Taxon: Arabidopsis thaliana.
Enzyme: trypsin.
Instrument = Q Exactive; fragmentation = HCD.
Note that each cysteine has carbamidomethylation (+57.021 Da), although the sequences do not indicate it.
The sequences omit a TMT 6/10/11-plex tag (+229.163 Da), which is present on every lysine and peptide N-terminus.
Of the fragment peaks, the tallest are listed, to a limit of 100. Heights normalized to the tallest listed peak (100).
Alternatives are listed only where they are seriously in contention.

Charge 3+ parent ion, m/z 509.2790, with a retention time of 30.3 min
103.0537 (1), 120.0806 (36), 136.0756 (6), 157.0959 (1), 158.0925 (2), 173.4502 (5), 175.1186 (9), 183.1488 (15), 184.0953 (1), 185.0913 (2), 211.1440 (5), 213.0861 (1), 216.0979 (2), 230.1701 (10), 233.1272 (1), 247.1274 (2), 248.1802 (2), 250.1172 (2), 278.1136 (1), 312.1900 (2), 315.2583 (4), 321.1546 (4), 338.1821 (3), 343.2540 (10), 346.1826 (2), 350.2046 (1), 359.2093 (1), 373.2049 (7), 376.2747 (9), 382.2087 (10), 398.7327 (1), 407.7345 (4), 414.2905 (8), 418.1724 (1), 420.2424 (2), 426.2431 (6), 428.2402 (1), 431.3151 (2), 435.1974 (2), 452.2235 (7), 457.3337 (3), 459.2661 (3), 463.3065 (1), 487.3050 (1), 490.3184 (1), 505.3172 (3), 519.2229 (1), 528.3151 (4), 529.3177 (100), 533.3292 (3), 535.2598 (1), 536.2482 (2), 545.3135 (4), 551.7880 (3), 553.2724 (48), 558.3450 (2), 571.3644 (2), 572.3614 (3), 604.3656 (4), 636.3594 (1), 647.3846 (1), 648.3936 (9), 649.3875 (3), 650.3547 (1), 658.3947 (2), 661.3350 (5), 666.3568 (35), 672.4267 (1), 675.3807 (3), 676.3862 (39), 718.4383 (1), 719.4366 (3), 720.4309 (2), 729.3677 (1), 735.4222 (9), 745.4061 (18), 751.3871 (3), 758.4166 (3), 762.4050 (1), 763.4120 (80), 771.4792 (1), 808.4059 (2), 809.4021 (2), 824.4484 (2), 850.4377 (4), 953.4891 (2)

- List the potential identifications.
  * LADFSPLTNYR (prob. 0.99)

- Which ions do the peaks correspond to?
  175.1186,y1 +R
338.1821,y2 +Y
452.2235,y3 +N
553.2724,y4 +T
666.3568,y5 +L
382.2087,y6 2+ +P
850.4377,y7 +S
343.2540,b1 +L
414.2905,b2 +A
529.3177,b3 +D
676.3862,b4 +F
763.4120,b5 +S
158.0925,y1-NH3
321.1546,y2-NH3
435.1974,y3-NH3
535.2598,y4-H2O
536.2482,y4-NH3
373.2049,y6-H2O 2+
745.4061,b5-H2O
315.2583,a1
648.3936,a4
735.4222,a5
157.0959,internal SP-CO
183.1488,internal PL-CO
185.0913,internal SP
211.1440,internal PL
216.0979,internal TN
250.1172,internal NY-CO
278.1136,internal NY
312.1900,internal PLT
120.0806,F immonium
136.0756,Y immonium
230.1701,intact tag

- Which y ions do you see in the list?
  y1, y2, y3, y4, y5, y6 and y7.

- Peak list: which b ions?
  b1, b2, b3, b4 and b5.

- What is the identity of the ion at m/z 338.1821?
  The ion observed at m/z 338.1821 is y2. It represents the last 2 residues (YR), charge 1+.